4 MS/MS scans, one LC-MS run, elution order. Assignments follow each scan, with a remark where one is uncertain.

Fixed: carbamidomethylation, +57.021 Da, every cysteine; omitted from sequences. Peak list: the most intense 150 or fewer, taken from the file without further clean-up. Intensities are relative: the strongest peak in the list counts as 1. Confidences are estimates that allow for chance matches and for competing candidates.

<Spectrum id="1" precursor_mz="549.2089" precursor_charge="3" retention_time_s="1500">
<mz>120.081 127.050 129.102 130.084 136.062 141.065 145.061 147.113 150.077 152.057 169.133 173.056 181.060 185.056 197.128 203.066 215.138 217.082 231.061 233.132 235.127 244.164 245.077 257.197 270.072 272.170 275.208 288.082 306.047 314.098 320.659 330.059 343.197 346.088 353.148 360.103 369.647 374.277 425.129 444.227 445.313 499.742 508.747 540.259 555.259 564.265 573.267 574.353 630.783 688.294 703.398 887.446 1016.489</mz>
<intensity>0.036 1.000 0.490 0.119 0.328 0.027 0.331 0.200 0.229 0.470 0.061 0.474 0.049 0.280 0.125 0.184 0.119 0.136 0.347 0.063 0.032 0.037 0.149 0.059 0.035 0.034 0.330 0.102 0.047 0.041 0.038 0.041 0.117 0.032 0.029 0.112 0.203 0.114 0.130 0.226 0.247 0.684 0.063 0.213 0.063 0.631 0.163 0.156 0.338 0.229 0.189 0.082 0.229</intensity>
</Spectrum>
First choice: GDDDEES[Phospho]DEEAVKK - very high
Modified residues: phosphorylation on S7
Organism: Homo sapiens
Assigned peaks:
y1-H2O: 129.102
y1-NH3: 130.084
a2: 145.061
y1: 147.113
b2: 173.056
y2-H2O: 257.197
b3-H2O: 270.072
y2: 275.208
b3: 288.082
y6-H2O^2: 343.197
internal DDD: 346.088
internal DDE: 360.103
y3: 374.277
y8-H3PO4^2: 444.227
y4: 445.313
y9-H3PO4^2: 508.747
y10-H3PO4^2: 573.267
y5: 574.353
y11-H3PO4^2: 630.783
y12-H3PO4^2: 688.294
y6: 703.398
y8-H3PO4: 887.446
y9-H3PO4: 1016.489

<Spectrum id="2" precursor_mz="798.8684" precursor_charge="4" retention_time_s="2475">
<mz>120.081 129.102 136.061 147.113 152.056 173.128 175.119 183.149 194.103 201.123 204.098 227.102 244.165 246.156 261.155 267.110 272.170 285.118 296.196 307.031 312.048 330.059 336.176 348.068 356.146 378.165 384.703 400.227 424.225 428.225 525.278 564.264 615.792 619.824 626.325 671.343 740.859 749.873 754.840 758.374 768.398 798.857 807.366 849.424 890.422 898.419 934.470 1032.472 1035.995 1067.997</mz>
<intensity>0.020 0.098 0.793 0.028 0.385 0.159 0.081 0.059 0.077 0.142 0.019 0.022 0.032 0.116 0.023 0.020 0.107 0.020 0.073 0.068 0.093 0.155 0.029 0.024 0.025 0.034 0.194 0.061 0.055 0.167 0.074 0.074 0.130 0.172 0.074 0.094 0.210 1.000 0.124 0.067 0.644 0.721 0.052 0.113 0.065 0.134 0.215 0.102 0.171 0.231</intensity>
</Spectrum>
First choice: ISLTSLHSASSNTS[Phospho]LSGHRGSPS[Phospho]PPQAEAR - very low; ISLTSLHSASSNTSLSGHRGS[Phospho]PS[Phospho]PPQAEAR - very low; ISLTS[Phospho]LHSASSNTSLSGHRGSPS[Phospho]PPQAEAR - very low; ISLTSLHS[Phospho]ASSNTSLSGHRGSPS[Phospho]PPQAEAR - very low
Assigned peaks (first sequence):
a2: 173.128
y1: 175.119
b2: 201.123
y2: 246.156
b3-H2O: 296.196
y6^2: 336.176
y7^2: 384.703
y4-H2O: 428.225
y6: 671.343
y14-H2O^2: 754.840
y15-H3PO4^2: 758.374
y7: 768.398
y15^2: 807.366
y17-H3PO4^2: 898.419
y9-H3PO4: 934.470

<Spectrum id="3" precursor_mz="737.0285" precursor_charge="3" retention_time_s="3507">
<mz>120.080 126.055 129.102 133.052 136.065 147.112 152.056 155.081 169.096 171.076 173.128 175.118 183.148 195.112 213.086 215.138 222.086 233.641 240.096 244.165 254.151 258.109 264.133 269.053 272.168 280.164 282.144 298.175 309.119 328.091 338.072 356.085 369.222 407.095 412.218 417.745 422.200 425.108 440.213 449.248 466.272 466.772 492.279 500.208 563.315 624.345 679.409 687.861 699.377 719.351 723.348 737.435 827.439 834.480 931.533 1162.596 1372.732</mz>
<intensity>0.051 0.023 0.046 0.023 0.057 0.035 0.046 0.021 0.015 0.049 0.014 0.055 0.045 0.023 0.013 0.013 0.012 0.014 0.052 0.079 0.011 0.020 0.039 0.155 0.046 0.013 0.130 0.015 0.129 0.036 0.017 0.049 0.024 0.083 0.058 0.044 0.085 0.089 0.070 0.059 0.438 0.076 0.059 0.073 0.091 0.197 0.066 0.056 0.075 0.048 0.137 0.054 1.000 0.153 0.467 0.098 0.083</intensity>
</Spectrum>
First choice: S[Phospho]TSSIPPSPLACPPISAPPPR - moderate; ST[Phospho]SSIPPSPLACPPISAPPPR - very low
Organism: Homo sapiens
Assigned peaks (first sequence):
internal AP: 169.096
b2-H3PO4: 171.076
y1: 175.118
internal PP: 195.112
y4^2: 233.641
b3-H3PO4: 258.109
internal PPS-H2O: 264.133
b2: 269.053
y2: 272.168
internal SIP-H2O: 280.164
internal PPS: 282.144
internal SIP: 298.175
a3: 328.091
b3-H2O: 338.072
b3: 356.085
y3: 369.222
y8^2: 417.745
b4-H2O: 425.108
y4-NH3: 449.248
y4: 466.272
internal PPSPL: 492.279
internal PPSPLA: 563.315
y6: 624.345
y16^2: 827.439
y8: 834.480
y9: 931.533
y11: 1162.596
y13: 1372.732

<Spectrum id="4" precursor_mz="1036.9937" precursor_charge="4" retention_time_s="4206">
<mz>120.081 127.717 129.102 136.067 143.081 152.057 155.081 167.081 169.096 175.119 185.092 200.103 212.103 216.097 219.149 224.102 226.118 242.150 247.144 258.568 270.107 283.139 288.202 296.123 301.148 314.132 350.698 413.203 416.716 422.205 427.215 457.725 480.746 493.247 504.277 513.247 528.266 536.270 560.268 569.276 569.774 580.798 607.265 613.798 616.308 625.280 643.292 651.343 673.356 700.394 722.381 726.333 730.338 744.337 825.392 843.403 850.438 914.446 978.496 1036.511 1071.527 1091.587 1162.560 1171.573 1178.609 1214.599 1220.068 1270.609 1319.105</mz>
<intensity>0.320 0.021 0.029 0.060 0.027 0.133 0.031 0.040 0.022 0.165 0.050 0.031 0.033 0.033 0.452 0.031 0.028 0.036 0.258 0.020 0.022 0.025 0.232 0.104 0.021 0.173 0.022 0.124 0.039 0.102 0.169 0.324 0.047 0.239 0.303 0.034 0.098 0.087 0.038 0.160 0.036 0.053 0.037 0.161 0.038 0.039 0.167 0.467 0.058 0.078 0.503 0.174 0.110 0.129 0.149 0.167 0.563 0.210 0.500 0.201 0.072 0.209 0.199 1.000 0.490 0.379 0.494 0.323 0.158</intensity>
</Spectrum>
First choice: VFPSEITDTVAASTAQSPGMNLSHSAS[Phospho]SLSLQQAFSELR - very low; VFPSEITDTVAASTAQSPGMNLSHS[Phospho]ASSLSLQQAFSELR - very low; VFPSEITDTVAASTAQSPGMNLS[Phospho]HSASSLSLQQAFSELR - very low; VFPSEITDTVAASTAQSPGMNLSHSASS[Phospho]LSLQQAFSELR - very low
Assigned peaks (first sequence):
imm. F: 120.081
internal AA: 143.081
internal PG: 155.081
internal PS-H2O: 167.081
y1: 175.119
internal PS: 185.092
internal AQ: 200.103
internal QS: 216.097
a2: 219.149
internal LQ: 242.150
b2: 247.144
internal TAQ-H2O: 283.139
y2: 288.202
internal PSE-H2O: 296.123
internal TAQ: 301.148
internal PSE: 314.132
y7-H2O^2: 416.716
internal PSEI: 427.215
y8-H2O^2: 480.746
y4: 504.277
internal PGMNL: 513.247
internal PSEIT: 528.266
b5: 560.268
y10-H2O^2: 580.798
y17^3: 643.292
y5: 651.343
b6: 673.356
y6: 722.381
y15-H2O^2: 843.403
y7: 850.438
y8: 978.496
b10-H2O: 1071.527
y9: 1091.587
y22-H3PO4^2: 1171.573
y10: 1178.609
y24-H2O^2: 1319.105

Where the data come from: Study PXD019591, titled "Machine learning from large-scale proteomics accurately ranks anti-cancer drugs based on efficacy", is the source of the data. Source species: Homo sapiens. The sample: material: cancer cell line. Proteins were subjected to digestion with trypsin. For these measurements the instrument was Q Exactive Plus.